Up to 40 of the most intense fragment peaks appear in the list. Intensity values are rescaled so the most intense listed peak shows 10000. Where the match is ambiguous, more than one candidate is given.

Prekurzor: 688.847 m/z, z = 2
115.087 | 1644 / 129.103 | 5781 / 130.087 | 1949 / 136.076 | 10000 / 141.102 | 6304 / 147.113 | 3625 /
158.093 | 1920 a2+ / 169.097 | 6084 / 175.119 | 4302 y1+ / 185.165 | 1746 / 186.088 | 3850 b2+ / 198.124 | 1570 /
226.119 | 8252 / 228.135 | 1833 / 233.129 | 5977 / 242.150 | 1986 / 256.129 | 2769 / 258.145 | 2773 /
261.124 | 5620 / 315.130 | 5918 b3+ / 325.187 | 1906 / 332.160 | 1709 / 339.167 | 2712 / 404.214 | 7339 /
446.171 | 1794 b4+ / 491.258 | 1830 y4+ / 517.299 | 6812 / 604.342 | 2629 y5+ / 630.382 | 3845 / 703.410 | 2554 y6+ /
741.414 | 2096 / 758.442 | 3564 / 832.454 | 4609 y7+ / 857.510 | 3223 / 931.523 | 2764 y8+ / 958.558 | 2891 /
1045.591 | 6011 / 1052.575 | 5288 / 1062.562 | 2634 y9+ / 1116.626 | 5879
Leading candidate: [Carbamidomethyl]-AGEMVEVLTSQR
Probability: 0.70
Observed mass: 1375.679 Da

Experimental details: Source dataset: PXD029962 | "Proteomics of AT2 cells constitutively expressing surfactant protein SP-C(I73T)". Material from Mus musculus was analysed. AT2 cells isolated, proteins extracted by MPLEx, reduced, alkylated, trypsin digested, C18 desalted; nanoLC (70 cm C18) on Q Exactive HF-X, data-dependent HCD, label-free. Sample conditions: strain: C57BL/6J; material: isolated lung alveolar type 2 cells; genotype: wild type (WT/CreERT). The peptides result from digestion with trypsin. The spectra were recorded with HCD fragmentation.